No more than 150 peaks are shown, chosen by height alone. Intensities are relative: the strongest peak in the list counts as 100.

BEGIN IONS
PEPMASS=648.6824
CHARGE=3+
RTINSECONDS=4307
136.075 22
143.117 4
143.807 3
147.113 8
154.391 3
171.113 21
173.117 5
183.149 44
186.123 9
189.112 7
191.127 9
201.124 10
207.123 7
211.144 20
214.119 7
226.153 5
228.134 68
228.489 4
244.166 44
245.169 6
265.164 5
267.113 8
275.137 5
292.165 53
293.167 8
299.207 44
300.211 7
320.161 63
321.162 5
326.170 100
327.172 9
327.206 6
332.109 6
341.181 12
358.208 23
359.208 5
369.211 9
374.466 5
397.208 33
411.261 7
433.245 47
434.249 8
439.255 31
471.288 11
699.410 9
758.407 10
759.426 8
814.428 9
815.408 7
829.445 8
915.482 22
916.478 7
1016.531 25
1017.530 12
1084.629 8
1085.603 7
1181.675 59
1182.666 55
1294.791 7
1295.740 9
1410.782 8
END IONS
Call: [+57.0215]-VYLPIDAVTTDDILNPK, favoured, 75% / another sequence or form, outside chance, 25%
Explained peaks:
mz,ion
136.075,immonium Y
147.113,y1
226.153,y2-H2O
244.166,y2
245.169,y2 iso1
292.165,a2
293.167,a2 iso1
320.161,b2
321.162,b2 iso1
326.170,int PID
327.172,int PID iso1
332.109,int TDD
341.181,y3-NH3
358.208,y3
359.208,y3 iso1
397.208,int PIDA
433.245,b3
434.249,b3 iso1
439.255,int LPID
471.288,y4
699.410,y6
758.407,b6
814.428,y7
829.445,b7
915.482,y8
916.478,y8 iso1
1016.531,y9
1017.530,y9 iso1

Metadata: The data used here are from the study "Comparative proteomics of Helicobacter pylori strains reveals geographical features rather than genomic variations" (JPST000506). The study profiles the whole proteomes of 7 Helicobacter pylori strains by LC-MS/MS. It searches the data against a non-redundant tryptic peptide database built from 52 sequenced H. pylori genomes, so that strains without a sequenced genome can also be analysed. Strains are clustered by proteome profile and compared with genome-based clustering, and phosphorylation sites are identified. Conditions of this sample: organism: Helicobacter pylori. Peptides were produced with trypsin as the protease.